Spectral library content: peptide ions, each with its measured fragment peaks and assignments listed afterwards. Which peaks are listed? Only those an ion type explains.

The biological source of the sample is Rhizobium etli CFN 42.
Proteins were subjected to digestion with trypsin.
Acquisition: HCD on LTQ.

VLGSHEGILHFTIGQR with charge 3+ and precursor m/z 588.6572
110.072 480 Imm-H
175.119 330 y1
185.165 759 a2
429.734 244 y7 2+
473.285 258 y4
517.941 265 y14 3+
555.635 444 y15 3+
574.332 628 y5
704.380 283 y12 2+
721.401 915 y6
776.407 999 y14 2+
832.950 279 y15 2+
858.461 408 y7
906.508 382 b9
1141.650 238 y10
How sure: almost certain

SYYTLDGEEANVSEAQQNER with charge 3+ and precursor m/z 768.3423
136.076 250 Imm-Y
175.120 213 y1
223.108 404 a2
251.103 232 b2
265.120 62 y4-NH3 2+
288.119 67 internal-SEA
414.166 86 b3
418.205 127 y3
497.204 75 b4-H2O
515.214 88 b4
546.264 213 y4
610.292 63 b5-H2O
674.323 258 y5
745.361 356 y6
874.403 273 y7
943.426 70 y8-H2O
944.414 78 y8-NH3
961.435 999 y8
1060.505 150 y9
1174.553 126 y10
1245.587 73 y11
How sure: almost certain

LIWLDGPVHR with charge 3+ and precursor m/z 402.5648
110.072 52 Imm-H
158.093 75 y1-NH3
159.092 637 Imm-W
175.119 696 y1
199.181 817 a2
227.175 104 b2
254.654 59 y4 2+
272.176 530 internal-IW-CO
283.165 161 y5 2+
300.172 123 internal-IW
312.178 163 y2
340.678 58 y6 2+
397.219 58 y7 2+
411.247 90 y3
481.747 336 y8-NH3 2+
508.300 119 y4
565.322 999 y5
680.349 800 y6
793.432 373 y7
How sure: almost certain

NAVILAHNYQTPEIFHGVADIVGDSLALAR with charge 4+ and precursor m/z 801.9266
158.093 408 a2
175.119 157 y1
186.088 329 b2
285.157 577 b3
359.241 216 y3
430.279 682 y4
543.363 230 y5
630.395 415 y6
745.423 296 y7
901.513 404 y9
974.185 214 y27 3+
990.534 350 y19 2+
996.528 127 b9
1087.545 200 b20-NH3 2+
1096.054 999 b20 2+
1129.622 138 y11
1152.597 528 b21 2+
1200.662 204 y12
1225.637 134 b11
1323.168 130 b25-NH3 2+
1356.753 237 y14
How sure: almost certain

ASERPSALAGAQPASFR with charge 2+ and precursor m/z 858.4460
175.119 392 y1
256.129 129 internal-PSA
369.214 139 internal-PSAL
444.221 473 b4
560.284 212 y5-NH3
577.311 172 y5
706.376 139 y14-NH3 2+
714.890 278 y14 2+
833.428 226 y8
849.441 447 precursor-H2O 2+
904.465 287 y9
1011.522 132 b11
1017.552 145 y10
1111.591 125 a12
1139.582 503 b12
1272.672 999 y13
How sure: almost certain